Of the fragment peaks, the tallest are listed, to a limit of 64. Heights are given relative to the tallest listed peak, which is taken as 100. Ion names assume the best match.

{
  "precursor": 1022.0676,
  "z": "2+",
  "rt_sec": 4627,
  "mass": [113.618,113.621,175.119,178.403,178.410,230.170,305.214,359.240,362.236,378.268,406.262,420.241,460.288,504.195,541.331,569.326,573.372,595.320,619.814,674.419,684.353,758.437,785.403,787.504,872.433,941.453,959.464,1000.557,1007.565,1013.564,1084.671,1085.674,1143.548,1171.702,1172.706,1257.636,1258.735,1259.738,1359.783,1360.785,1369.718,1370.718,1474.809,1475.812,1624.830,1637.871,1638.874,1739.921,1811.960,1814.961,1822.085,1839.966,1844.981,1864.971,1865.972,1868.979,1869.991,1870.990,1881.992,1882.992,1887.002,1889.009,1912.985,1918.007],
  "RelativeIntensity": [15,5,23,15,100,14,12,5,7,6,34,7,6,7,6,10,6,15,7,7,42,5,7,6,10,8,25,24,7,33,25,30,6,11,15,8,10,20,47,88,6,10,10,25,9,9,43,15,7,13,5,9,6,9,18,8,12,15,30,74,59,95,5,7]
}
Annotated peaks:
y1: 175.119
y3: 359.240
y4: 460.288
y5: 573.372
y6: 674.419
y7: 787.504
y10: 1084.671
y11: 1171.702
y12: 1258.735
y13: 1359.783
y14: 1474.809
y15: 1637.871
b1: 406.262
b2: 569.326
b3: 684.353
b4: 785.403
b5: 872.433
b6: 959.464
b8: 1143.548
b10: 1369.718
b6-H2O: 941.453
a1: 378.268
a2: 541.331
parent-NH3²⁺: 1013.564
whole tag: 305.214
y10+i: 1085.674
y11+i: 1172.706
b10+i: 1370.718
Top hit: [+304.2071]-TYDTSSPSILTLTAIR (0.99)
Chemical formula: C84[13C]7H152N20[15N]2O30
Theoretical neutral mass: 2042.1220 Da
Mass error: -0.7 ppm
Intensity explained: 34%
Bonds covered: 13 of 15
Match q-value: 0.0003
Measured neutral mass: 2042.121 Da
Peptide ends: one end was not made by the enzyme
Residues the ladder does not order: P7-S8, A14-I15

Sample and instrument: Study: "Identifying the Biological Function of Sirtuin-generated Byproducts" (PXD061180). Taxonomy: Homo sapiens. enzyme=trypsin. Note that the data were acquired on Orbitrap Fusion Lumos with HCD fragmentation.